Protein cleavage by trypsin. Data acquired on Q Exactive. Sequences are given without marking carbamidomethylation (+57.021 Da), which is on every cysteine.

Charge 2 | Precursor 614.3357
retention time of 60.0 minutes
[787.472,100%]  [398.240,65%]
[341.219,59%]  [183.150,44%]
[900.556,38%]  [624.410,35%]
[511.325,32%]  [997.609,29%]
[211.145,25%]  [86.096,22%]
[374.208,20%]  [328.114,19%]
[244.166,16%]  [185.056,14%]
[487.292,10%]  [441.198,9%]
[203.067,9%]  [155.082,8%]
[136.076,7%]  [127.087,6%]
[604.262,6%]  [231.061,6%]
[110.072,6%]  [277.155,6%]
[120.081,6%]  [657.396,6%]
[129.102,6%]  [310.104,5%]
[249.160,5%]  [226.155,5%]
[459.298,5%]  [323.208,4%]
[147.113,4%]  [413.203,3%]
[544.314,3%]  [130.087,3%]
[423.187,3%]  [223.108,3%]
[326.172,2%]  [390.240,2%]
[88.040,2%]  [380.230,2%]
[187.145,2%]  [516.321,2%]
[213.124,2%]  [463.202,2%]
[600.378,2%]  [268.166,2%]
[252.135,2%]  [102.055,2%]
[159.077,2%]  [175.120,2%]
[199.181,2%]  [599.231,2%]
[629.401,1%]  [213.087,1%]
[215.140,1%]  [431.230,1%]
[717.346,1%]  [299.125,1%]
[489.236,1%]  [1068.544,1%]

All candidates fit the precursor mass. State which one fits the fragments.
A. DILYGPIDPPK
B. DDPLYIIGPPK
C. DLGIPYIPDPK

Candidate B. How many b and y ions does each candidate match? 3 for A, 14 for B and 2 for C.

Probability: 99%
Ions assigned:
86.096 Imm-L/I
88.040 a1
127.087 int(GP-CO)
129.102 y1-H2O
130.087 y1-NH3
136.076 Imm-Y
147.113 y1
155.082 int(GP)
183.150 int(PL-CO)
203.067 a2
211.145 int(PL)
213.087 int(DP)
226.155 y2-H2O
231.061 b2
244.166 y2
249.160 int(LY-CO)
252.135 int(GPP)
268.166 int(IGP)
277.155 int(LY)
310.104 b3-H2O
323.208 y3-H2O
326.172 int(DPL)
328.114 b3
341.219 y3
374.208 int(PLY)
380.230 y4-H2O
390.240 int(LYI)
398.240 y4
413.203 a4
423.187 b4-H2O
441.198 b4
487.292 int(PLYI)
489.236 int(DPLY)
511.325 y5
600.378 int(PLYII)
604.262 b5
624.410 y6
657.396 int(PLYIIG)
717.346 b6
787.472 y7
900.556 y8
997.609 y9